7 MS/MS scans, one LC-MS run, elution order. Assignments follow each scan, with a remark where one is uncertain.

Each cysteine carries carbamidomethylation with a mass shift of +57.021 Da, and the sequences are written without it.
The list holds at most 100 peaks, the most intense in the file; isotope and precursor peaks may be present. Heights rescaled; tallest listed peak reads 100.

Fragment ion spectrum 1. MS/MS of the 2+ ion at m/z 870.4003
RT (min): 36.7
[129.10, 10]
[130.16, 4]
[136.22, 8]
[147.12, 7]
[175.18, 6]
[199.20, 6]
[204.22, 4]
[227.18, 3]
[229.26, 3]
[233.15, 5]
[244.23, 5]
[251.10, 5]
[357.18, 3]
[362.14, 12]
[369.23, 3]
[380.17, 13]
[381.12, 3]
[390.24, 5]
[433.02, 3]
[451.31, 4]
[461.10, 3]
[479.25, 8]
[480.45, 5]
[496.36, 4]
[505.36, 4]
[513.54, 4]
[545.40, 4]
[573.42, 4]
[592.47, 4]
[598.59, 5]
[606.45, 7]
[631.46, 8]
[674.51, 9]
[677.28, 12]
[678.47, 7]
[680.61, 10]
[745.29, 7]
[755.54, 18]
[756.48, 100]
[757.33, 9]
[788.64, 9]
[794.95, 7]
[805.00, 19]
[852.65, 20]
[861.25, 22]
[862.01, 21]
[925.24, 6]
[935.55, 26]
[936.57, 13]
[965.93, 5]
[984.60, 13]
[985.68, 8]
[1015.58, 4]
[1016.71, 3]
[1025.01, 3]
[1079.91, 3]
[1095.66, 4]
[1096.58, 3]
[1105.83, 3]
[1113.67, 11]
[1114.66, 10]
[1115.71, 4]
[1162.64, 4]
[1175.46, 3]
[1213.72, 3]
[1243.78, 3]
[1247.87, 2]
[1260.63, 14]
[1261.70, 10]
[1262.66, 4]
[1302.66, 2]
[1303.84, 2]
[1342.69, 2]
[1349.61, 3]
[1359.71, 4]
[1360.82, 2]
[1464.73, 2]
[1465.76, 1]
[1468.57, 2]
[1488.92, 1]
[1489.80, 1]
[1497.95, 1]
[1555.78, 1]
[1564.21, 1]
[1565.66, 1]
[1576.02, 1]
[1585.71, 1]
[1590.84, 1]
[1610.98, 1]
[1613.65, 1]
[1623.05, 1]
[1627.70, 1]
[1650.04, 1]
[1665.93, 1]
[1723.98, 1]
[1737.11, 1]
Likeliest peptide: YSEVFEGIHATDNEK picked at isotope +1, 0.99
Modified residues: none
Formula: C76H111N19O28
Explained intensity: 35%
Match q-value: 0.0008
Interpreted peaks: 147.12 -> y1, 390.24 -> y3, 505.36 -> y4, 606.45 -> y5, 677.28 -> y6, 984.60 -> y9, 1113.67 -> y10, 1260.63 -> y11, 1359.71 -> y12, 680.61 -> y12^2, 788.64 -> y14^2, 251.10 -> b2, 380.17 -> b3, 479.25 -> b4, 755.54 -> b6, 1349.61 -> b12, 129.10 -> y1-H2O, 1095.66 -> y10-H2O, 233.15 -> b2-H2O, 362.14 -> b3-H2O, 461.10 -> b4-H2O, 451.31 -> a4, 861.25 -> parent-H2O^2, 381.12 -> b3 M+1, 985.68 -> y9 M+1, 1261.70 -> y11 M+1, 1360.82 -> y12 M+1

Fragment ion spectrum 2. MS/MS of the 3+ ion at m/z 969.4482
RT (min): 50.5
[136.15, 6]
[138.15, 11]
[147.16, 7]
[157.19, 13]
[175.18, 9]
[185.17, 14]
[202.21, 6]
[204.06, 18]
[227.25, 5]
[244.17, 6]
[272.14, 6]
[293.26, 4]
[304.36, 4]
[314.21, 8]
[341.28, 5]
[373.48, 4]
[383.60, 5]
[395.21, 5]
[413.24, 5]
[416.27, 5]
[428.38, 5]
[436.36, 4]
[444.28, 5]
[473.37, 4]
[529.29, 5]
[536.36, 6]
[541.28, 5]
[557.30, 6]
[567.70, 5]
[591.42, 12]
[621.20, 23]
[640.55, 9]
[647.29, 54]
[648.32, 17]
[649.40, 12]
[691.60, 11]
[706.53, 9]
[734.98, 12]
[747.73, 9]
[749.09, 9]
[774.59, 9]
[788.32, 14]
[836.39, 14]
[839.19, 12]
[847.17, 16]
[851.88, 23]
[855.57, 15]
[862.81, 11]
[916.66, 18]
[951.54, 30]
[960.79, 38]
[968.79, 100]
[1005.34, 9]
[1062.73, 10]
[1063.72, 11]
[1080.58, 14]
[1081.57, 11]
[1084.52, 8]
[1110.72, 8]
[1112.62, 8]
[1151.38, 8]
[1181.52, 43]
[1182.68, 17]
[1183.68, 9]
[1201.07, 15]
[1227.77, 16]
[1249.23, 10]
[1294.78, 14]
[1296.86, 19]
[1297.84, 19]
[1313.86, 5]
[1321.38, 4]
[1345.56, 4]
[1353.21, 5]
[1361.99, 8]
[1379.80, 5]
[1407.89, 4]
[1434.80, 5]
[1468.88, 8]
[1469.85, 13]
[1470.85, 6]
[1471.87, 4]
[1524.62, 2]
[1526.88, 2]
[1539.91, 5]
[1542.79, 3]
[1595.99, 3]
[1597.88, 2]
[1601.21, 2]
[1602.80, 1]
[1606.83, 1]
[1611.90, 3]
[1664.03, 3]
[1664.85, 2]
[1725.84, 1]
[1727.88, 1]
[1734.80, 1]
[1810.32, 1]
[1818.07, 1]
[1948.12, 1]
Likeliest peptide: AIEPIYGHQGGTNSSVITCCIPNCEK picked at isotope +1, 0.75
Interpreted peaks: 147.16 -> y1, 436.36 -> y3, 647.29 -> y5, 1080.58 -> y8, 1181.52 -> y9, 591.42 -> y9^2, 1296.86 -> y23^2, 185.17 -> b2, 314.21 -> b3, 1611.90 -> b16, 157.19 -> a2, 136.15 -> immonium Y, 648.32 -> y5 M+1, 1182.68 -> y9 M+1

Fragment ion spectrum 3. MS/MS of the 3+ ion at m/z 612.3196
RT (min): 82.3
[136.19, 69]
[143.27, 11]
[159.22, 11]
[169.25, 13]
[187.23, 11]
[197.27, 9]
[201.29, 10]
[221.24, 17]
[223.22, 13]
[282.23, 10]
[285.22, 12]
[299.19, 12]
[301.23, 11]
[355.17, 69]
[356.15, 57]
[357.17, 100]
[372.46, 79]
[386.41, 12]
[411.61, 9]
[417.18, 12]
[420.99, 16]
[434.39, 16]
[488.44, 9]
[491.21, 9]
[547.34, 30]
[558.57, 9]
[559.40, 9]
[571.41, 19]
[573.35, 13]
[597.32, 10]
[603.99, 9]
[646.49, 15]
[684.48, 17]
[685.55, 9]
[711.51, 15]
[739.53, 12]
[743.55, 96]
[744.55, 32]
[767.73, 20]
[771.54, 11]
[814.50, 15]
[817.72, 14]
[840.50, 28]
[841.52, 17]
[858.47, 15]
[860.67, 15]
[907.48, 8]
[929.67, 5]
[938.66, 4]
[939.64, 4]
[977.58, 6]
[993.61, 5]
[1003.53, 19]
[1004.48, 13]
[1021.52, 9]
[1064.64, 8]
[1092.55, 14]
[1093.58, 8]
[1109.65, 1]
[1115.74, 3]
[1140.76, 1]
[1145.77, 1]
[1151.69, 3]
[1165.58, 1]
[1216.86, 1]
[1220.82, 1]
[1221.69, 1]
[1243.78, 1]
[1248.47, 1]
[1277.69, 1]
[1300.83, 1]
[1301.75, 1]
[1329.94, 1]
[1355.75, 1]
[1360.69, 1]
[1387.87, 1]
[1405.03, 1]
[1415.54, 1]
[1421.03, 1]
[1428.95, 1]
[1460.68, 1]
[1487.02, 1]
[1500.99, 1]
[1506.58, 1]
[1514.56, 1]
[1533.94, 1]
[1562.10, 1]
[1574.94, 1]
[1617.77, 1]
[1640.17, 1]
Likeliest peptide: [+42.0106]-IHFMLSSYAPVISAEK, 0.55
Interpreted peaks: 434.39 -> y4, 547.34 -> y5, 646.49 -> y6, 743.55 -> y7, 372.46 -> y7^2, 814.50 -> y8, 977.58 -> y9, 1064.64 -> y10, 1151.69 -> y11, 571.41 -> b4, 684.48 -> b5, 771.54 -> b6, 386.41 -> b6^2, 858.47 -> b7, 1021.52 -> b8, 1092.55 -> b9, 1003.53 -> b8-H2O, 993.61 -> a8, 840.50 -> y15^2 or b7-H2O, 136.19 -> immonium Y, 685.55 -> b5 M+1, 744.55 -> y7 M+1, 1004.48 -> b8-H2O M+1, 1093.58 -> b9 M+1

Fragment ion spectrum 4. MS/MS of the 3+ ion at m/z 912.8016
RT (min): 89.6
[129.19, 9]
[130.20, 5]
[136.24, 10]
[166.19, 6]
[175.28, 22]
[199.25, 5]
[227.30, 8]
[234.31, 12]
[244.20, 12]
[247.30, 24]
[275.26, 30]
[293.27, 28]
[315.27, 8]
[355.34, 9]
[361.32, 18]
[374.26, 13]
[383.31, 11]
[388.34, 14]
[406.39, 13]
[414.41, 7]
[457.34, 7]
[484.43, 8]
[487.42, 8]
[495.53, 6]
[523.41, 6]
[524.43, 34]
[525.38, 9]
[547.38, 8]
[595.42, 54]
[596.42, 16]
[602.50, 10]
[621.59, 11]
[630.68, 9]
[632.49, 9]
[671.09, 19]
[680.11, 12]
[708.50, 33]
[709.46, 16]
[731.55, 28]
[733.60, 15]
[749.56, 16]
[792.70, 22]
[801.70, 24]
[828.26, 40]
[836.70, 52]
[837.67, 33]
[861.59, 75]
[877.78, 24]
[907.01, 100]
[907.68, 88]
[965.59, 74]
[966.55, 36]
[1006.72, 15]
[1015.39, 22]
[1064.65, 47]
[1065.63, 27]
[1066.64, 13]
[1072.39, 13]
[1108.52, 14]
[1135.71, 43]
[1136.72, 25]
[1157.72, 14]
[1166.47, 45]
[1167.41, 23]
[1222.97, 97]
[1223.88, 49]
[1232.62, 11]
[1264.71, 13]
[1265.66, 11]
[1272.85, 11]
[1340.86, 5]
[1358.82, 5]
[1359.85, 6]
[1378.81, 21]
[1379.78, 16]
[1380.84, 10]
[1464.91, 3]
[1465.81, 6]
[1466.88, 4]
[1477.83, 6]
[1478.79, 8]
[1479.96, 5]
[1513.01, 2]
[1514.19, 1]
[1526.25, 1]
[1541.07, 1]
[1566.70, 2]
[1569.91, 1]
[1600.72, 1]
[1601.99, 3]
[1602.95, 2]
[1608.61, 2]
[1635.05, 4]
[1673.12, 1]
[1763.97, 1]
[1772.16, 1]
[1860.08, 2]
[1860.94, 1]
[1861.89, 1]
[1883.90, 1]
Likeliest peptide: [+42.0106]-LHLDEVKPEGVVNEAVEQIAYADR, 0.45
Interpreted peaks: 175.28 -> y1, 361.32 -> y3, 524.43 -> y4, 595.42 -> y5, 708.50 -> y6, 836.70 -> y7, 965.59 -> y8, 1064.65 -> y9, 1135.71 -> y10, 1264.71 -> y11, 1378.81 -> y12, 1477.83 -> y13, 1860.08 -> y17, 1108.52 -> y20^2, 1166.47 -> y21^2, 1222.97 -> y22^2, 861.59 -> y23^3, 293.27 -> b2, 406.39 -> b3, 749.56 -> b6, 630.68 -> b11^2, 1358.82 -> b12, 680.11 -> b12^2, 1601.99 -> b14, 801.70 -> b14^2, 1673.12 -> b15, 1772.16 -> b16, 1015.39 -> b18^2, 275.26 -> b2-H2O, 388.34 -> b3-H2O, 632.49 -> b5-H2O, 1340.86 -> b12-H2O, 671.09 -> b12-H2O^2, 792.70 -> b14-H2O^2, 828.26 -> b15-H2O^2, 1272.85 -> b23-H2O^2, 877.78 -> b16-H2O^2 or b7, 907.01 -> parent-H2O^3, 136.24 -> immonium Y, 525.38 -> y4 M+1, 596.42 -> y5 M+1, 709.46 -> y6 M+1, 837.67 -> y7 M+1, 966.55 -> y8 M+1, 1065.63 -> y9 M+1, 1136.72 -> y10 M+1, 1265.66 -> y11 M+1, 1359.85 -> b12 M+1, 1379.78 -> y12 M+1, 1602.95 -> b14 M+1, 1860.94 -> y17 M+1

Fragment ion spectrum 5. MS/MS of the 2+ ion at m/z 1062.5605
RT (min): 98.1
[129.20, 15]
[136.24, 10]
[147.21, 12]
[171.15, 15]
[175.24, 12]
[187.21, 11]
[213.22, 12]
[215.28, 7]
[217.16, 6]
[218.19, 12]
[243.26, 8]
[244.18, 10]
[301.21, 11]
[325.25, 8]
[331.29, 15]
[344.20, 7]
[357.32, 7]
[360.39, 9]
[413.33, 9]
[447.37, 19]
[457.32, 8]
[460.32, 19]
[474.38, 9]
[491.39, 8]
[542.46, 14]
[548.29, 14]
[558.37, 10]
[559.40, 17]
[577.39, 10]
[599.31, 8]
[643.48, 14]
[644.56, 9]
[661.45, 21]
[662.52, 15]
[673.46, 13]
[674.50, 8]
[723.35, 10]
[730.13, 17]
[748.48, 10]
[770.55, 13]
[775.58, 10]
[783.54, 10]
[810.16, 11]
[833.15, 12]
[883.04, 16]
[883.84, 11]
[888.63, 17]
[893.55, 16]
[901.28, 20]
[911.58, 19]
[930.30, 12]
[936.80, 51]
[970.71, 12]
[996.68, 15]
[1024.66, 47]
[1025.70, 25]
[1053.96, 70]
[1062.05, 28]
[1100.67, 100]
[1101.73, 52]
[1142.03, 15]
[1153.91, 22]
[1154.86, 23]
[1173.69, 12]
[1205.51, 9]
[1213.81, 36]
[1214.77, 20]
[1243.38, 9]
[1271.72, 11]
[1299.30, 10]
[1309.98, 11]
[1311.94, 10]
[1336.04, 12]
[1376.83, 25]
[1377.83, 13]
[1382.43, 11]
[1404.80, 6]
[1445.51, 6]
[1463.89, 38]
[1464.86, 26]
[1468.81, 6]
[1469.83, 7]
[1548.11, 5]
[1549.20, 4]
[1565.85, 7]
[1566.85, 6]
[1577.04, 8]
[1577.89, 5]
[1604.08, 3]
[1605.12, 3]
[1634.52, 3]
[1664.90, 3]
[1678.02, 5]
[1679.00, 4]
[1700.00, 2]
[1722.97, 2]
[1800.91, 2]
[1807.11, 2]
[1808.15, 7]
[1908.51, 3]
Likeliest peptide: [+42.0106]-KFETLSYLPDLTDVELAK, 0.90
Modified residues: acetylation on the N-terminus
Formula: C98H154N20O32
Explained intensity: 57%
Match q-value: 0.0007
Interpreted peaks: 147.21 -> y1, 218.19 -> y2, 331.29 -> y3, 460.32 -> y4, 559.40 -> y5, 674.50 -> y6, 775.58 -> y7, 888.63 -> y8, 1100.67 -> y10, 1213.81 -> y11, 1376.83 -> y12, 1463.89 -> y13, 1577.04 -> y14, 1678.02 -> y15, 1807.11 -> y16, 171.15 -> b1, 447.37 -> b3, 548.29 -> b4, 661.45 -> b5, 748.48 -> b6, 911.58 -> b7, 1024.66 -> b8, 1565.85 -> b13, 783.54 -> b13^2, 1664.90 -> b14, 833.15 -> b14^2, 129.20 -> y1-H2O, 542.46 -> y5-NH3, 301.21 -> b2-NH3, 643.48 -> b5-H2O, 893.55 -> b7-H2O, 996.68 -> a8, 1053.96 -> parent-H2O^2, 136.24 -> immonium Y, 1025.70 -> b8 M+1, 1101.73 -> y10 M+1, 1214.77 -> y11 M+1, 1377.83 -> y12 M+1, 1464.86 -> y13 M+1, 1566.85 -> b13 M+1, 1577.89 -> y14 M+1, 1679.00 -> y15 M+1

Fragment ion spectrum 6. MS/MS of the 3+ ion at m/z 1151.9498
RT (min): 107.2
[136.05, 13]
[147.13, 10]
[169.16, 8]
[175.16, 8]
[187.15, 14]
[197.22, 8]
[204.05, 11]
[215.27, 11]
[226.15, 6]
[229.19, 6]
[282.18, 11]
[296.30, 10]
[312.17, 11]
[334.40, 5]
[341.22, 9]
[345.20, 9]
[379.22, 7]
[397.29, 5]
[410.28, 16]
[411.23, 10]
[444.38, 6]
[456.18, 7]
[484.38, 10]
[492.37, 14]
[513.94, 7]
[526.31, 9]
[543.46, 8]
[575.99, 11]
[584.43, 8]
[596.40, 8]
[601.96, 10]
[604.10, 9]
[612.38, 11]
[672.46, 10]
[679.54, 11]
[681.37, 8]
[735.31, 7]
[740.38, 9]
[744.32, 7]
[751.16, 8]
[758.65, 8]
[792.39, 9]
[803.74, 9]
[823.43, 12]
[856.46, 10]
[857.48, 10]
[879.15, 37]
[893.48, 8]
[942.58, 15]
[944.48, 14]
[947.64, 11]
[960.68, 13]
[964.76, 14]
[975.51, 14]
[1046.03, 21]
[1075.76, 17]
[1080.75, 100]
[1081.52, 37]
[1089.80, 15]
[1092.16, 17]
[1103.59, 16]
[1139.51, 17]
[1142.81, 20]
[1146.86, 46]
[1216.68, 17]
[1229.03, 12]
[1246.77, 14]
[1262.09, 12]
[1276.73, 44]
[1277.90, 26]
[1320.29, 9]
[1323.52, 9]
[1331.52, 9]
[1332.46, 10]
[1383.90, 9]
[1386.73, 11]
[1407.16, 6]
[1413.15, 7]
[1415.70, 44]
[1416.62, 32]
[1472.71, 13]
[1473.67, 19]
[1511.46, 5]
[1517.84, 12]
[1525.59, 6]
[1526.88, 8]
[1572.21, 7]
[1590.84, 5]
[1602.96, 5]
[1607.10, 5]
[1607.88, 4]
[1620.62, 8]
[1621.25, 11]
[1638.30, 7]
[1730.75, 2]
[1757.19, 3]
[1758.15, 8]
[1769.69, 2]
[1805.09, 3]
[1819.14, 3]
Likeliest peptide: TLPVVNPATEDIIGYIPAATSEDVELAVEAARK picked at isotope +1, 0.98
Modified residues: none
Formula: C153H250N38O52
Explained intensity: 21%
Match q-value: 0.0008
Protein's organism: Arabidopsis thaliana
Interpreted peaks: 147.13 -> y1, 744.32 -> y7, 543.46 -> y10^2, 1517.84 -> y14, 879.15 -> y17^2, 1046.03 -> y20^2, 735.31 -> y21^3, 1331.52 -> y25^2, 1415.70 -> y27^2, 1472.71 -> y28^2, 215.27 -> b2, 312.17 -> b3, 792.39 -> b8, 893.48 -> b9, 197.22 -> b2-H2O, 492.37 -> b5-H2O, 187.15 -> a2, 596.40 -> a6, 136.05 -> immonium Y

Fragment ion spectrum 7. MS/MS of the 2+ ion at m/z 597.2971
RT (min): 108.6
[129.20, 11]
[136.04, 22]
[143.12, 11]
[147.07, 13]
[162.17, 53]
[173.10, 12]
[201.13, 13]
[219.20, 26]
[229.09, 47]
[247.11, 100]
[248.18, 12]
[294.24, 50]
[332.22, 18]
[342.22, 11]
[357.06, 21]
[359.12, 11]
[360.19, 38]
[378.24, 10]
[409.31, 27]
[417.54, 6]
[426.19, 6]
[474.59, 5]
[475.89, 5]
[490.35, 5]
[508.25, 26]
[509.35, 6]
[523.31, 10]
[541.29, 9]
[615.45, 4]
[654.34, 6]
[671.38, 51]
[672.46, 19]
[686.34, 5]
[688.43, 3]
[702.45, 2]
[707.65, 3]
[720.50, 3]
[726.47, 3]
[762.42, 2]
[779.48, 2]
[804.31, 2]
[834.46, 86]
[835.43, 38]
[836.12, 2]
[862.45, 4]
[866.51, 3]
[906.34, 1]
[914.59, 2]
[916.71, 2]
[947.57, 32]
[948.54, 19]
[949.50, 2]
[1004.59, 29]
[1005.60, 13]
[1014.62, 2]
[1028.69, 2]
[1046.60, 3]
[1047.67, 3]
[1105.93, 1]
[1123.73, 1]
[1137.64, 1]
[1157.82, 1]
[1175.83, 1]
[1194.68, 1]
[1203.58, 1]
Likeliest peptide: [+42.0106]-FGLYYVDFK, 0.80
Interpreted peaks: 147.07 -> y1, 294.24 -> y2, 409.31 -> y3, 508.25 -> y4, 671.38 -> y5, 834.46 -> y6, 947.57 -> y7, 1004.59 -> y8, 247.11 -> b2, 360.19 -> b3, 523.31 -> b4, 686.34 -> b5, 129.20 -> y1-H2O, 490.35 -> y4-H2O, 654.34 -> y5-NH3, 229.09 -> b2-H2O, 342.22 -> b3-H2O, 162.17 -> a1, 219.20 -> a2, 332.22 -> a3, 136.04 -> immonium Y, 509.35 -> y4 M+1, 672.46 -> y5 M+1, 835.43 -> y6 M+1, 948.54 -> y7 M+1, 1005.60 -> y8 M+1

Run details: Species: Arabidopsis thaliana. Affinity purification-mass spectrometry was used to identify proteins interacting with the Arabidopsis histone H3K4 methyltransferase SDG2 and the COMPASS-like subunit S2Lb. Immunoprecipitates from myc-SDG2 and S2Lb-GFP expressing seedlings were compared with wild-type seedling controls across biological replicates. The sample: material: seedlings; time: 10 days old. Digestion enzyme: trypsin. The peptides were measured on Orbitrap Fusion. Low-resolution MS/MS; allow 0.5 m/z on fragment masses.